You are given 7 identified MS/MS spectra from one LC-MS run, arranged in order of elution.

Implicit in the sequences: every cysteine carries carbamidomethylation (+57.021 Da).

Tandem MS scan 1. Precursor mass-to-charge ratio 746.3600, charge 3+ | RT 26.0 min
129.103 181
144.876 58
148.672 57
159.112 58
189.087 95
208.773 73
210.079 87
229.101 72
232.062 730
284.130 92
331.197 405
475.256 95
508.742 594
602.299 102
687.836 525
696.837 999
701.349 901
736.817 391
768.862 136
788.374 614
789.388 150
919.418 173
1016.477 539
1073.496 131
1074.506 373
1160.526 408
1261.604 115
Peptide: TSKDKTESVTSGPMSPEGSPSK
Probability correct: 90%
Other candidates: nothing close
Explained peaks:
mz,ion
331.197,y3+ +PSK
475.256,y5+ +GS
701.349,y7+ +PE
788.374,y8+ +S
919.418,y9+ +M
1016.477,y10+ +P
508.742,y10++
1073.496,y11+ +G
1160.526,y12+ +S
189.087,b2+ +TS
768.862,b15++
129.103,y1-H2O+
602.299,b12-H2O++
229.101,int(PM)

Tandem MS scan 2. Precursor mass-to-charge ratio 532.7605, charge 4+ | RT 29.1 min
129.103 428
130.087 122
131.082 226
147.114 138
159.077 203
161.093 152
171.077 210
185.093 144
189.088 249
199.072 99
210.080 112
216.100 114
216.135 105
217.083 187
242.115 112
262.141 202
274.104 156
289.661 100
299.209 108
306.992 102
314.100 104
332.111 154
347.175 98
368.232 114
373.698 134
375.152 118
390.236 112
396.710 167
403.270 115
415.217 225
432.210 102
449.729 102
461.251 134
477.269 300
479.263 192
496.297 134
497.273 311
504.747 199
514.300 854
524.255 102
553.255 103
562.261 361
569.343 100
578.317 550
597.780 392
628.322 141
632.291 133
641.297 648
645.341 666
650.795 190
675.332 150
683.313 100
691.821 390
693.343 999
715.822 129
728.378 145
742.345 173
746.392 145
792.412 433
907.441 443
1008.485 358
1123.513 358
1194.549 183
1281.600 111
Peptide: KGLSQMTTSADTDVDTSKDK
Probability correct: 99%
Other candidates: nothing close
Explained peaks:
mz,ion
147.114,y1+ +K
262.141,y2+ +D
390.236,y3+ +K
477.269,y4+ +S
578.317,y5+ +T
289.661,y5++
693.343,y6+ +D
347.175,y6++
792.412,y7+ +V
396.710,y7++
907.441,y8+ +D
1008.485,y9+ +T
504.747,y9++
1123.513,y10+ +D
562.261,y10++
1194.549,y11+ +A
597.780,y11++
641.297,y12++ +S
691.821,y13++ +T
742.345,y14++ +T
299.209,b3+ +KGL
514.300,b5+ +SQ
645.341,b6+ +M
746.392,b7+ +T
373.698,b7++
129.103,y1-H2O+
130.087,y1-NH3+
675.332,y6-H2O+
553.255,y10-H2O++
632.291,y12-H2O++
683.313,y13-NH3++
368.232,b4-H2O+
497.273,b5-NH3+
728.378,b7-H2O+
415.217,b8-H2O++
131.082,int(SA-CO)
159.077,int(SA)
161.093,int(TS-CO)
171.077,int(TS-H2O)
189.088,int(TS)
199.072,int(DT-H2O)
216.100,int(SQ)
216.135,int(SK)
217.083,int(DT)
274.104,int(SAD)
314.100,int(DTD-H2O)
332.111,int(DTD)
375.152,int(TSAD)
432.210,int(DTSK)

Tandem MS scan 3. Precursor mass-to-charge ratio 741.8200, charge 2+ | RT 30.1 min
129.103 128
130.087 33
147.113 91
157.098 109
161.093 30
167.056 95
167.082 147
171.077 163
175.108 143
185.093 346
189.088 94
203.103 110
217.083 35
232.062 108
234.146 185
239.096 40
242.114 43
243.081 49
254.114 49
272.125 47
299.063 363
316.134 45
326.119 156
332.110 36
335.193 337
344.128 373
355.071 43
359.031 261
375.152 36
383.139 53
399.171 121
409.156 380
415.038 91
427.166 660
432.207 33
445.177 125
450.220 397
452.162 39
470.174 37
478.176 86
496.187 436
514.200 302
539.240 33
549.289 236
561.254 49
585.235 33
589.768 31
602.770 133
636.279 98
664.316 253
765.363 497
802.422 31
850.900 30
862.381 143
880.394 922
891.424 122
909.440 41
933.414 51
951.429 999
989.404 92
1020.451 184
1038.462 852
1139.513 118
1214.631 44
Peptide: [Gln->pyro-Glu]-QMTTSADTDVDTSK
Probability correct: 99%
Other candidates: nothing close
Explained peaks:
mz,ion
147.113,y1+ +K
234.146,y2+ +S
335.193,y3+ +T
450.220,y4+ +D
549.289,y5+ +V
664.316,y6+ +D
765.363,y7+ +T
880.394,y8+ +D
951.429,y9+ +A
1038.462,y10+ +S
1139.513,y11+ +T
243.081,b2+ +[Gln->pyro-Glu]-QM
344.128,b3+ +T
445.177,b4+ +T
129.103,y1-H2O+
130.087,y1-NH3+
432.207,y4-H2O+
862.381,y8-H2O+
933.414,y9-H2O+
1020.451,y10-H2O+
561.254,y11-H2O++
326.119,b3-H2O+
427.166,b4-H2O+
514.200,b5-H2O+
585.235,b6-H2O+
316.134,a3+
161.093,int(TS-CO)
171.077,int(TS-H2O)
175.108,int(TT-CO)
185.093,int(TT-H2O)
189.088,int(TS)
203.103,int(TT)
217.083,int(DT)
332.110,int(DTD)
375.152,int(TSAD)

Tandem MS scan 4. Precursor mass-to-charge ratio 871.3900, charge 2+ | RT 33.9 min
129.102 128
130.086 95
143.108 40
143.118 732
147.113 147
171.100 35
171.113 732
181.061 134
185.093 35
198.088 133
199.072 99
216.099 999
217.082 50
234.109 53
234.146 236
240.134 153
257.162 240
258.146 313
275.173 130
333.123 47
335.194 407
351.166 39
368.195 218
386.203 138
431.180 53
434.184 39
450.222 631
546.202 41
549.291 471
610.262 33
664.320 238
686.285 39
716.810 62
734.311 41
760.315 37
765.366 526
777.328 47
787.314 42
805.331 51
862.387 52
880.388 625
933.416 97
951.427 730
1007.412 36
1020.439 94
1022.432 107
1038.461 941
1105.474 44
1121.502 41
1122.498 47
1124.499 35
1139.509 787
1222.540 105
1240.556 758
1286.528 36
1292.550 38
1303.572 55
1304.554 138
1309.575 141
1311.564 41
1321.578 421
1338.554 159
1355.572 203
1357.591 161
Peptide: [Acetyl]-LSQMTTSADTDVDTSK
Probability correct: 90%
Other candidates: nothing close
Explained peaks:
mz,ion
147.113,y1+ +K
234.146,y2+ +S
335.194,y3+ +T
450.222,y4+ +D
549.291,y5+ +V
664.320,y6+ +D
765.366,y7+ +T
880.388,y8+ +D
951.427,y9+ +A
1038.461,y10+ +S
1139.509,y11+ +T
1240.556,y12+ +T
862.387,b8+
129.102,y1-H2O+
130.086,y1-NH3+
933.416,y9-H2O+
1020.439,y10-H2O+
1121.502,y11-H2O+
1122.498,y11-NH3+
1222.540,y12-H2O+
198.088,int(SQ-H2O)
199.072,int(DT-H2O)
216.099,int(SQ)
217.082,int(DT)
431.180,int(DTDV)

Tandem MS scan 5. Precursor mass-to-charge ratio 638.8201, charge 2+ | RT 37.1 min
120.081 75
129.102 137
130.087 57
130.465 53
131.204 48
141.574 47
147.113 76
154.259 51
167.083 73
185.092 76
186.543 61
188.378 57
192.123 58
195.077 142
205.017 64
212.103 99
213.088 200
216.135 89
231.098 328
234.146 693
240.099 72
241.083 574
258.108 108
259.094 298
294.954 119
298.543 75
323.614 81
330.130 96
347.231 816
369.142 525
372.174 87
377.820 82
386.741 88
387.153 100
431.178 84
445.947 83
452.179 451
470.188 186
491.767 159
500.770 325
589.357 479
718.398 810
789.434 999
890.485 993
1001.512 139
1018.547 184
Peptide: EEQTAEEILSK
Probability correct: 99%
Other candidates: nothing close
Explained peaks:
mz,ion
147.113,y1+ +K
234.146,y2+ +S
347.231,y3+ +L
589.357,y5+ +EI
718.398,y6+ +E
789.434,y7+ +A
890.485,y8+ +T
1018.547,y9+ +Q
259.094,b2+ +EE
387.153,b3+ +Q
129.102,y1-H2O+
130.087,y1-NH3+
216.135,y2-H2O+
1001.512,y9-NH3+
500.770,y9-H2O++
241.083,b2-H2O+
369.142,b3-H2O+
470.188,b4-H2O+
231.098,a2+
240.099,int(EQ-H2O)
258.108,int(EQ)
330.130,int(AEE)
431.178,int(TAEE)

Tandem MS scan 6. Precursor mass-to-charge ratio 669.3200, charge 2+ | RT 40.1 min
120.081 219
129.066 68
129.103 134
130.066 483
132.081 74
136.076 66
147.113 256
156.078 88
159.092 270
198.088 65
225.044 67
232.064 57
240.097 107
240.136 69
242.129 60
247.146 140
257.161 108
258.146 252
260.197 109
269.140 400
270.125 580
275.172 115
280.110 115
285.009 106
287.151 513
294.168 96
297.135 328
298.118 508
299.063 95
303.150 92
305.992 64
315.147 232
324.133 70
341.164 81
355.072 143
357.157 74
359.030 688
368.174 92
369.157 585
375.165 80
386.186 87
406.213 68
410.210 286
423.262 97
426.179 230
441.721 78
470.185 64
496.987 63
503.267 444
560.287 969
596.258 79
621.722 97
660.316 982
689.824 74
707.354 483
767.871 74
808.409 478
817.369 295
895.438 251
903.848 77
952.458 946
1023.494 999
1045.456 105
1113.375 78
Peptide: QWAGSTFGPMQK
Probability correct: 99%
Other candidates: nothing close
Explained peaks:
mz,ion
147.113,y1+ +K
275.172,y2+ +Q
406.213,y3+ +M
503.267,y4+ +P
560.287,y5+ +G
707.354,y6+ +F
808.409,y7+ +T
895.438,y8+ +S
952.458,y9+ +G
1023.494,y10+ +A
315.147,b2+ +QW
386.186,b3+ +A
129.103,y1-H2O+
257.161,y2-H2O+
258.146,y2-NH3+
297.135,b2-H2O+
298.118,b2-NH3+
368.174,b3-H2O+
369.157,b3-NH3+
426.179,b4-NH3+
817.369,b8-H2O+
1045.456,b10-H2O+
287.151,a2+
660.316,precursor-H2O++
129.066,int(AG)
120.081,imm(F)
159.092,imm(W)

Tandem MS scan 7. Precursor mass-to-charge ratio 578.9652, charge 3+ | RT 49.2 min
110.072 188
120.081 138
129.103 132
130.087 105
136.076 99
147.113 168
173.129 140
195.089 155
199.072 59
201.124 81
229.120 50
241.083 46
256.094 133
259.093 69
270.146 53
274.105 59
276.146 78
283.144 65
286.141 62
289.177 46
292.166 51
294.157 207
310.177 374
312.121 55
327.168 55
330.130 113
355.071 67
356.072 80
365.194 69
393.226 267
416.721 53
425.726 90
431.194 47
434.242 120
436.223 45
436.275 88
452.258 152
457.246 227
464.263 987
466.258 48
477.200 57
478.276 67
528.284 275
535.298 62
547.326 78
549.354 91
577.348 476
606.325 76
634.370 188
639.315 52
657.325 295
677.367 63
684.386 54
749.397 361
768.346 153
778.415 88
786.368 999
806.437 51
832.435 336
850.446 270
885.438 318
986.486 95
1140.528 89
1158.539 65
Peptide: HGVVALGDTVEEAFYK
Probability correct: 99%
Other candidates: nothing close
Explained peaks:
mz,ion
147.113,y1+ +K
310.177,y2+ +Y
457.246,y3+ +F
528.284,y4+ +A
657.325,y5+ +E
786.368,y6+ +E
885.438,y7+ +V
986.486,y8+ +T
1158.539,y10+ +GD
195.089,b2+ +HG
294.157,b3+ +V
393.226,b4+ +V
464.263,b5+ +A
577.348,b6+ +L
289.177,b6++
634.370,b7+ +G
749.397,b8+ +D
850.446,b9+ +T
425.726,b9++
129.103,y1-H2O+
130.087,y1-NH3+
292.166,y2-H2O+
639.315,y5-H2O+
1140.528,y10-H2O+
276.146,b3-H2O+
832.435,b9-H2O+
416.721,b9-H2O++
466.258,b10-H2O++
549.354,a6+
173.129,int(TV-CO)
201.124,int(TV)
229.120,int(VE)
241.083,int(EE-H2O)
256.094,int(GDT-H2O)
259.093,int(EE)
274.105,int(GDT)
286.141,int(LGD)
312.121,int(EEA-H2O)
330.130,int(EEA)
477.200,int(EEAF)
110.072,imm(H)
120.081,imm(F)
136.076,imm(Y)

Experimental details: The material is from Homo sapiens. The fragments were produced by HCD.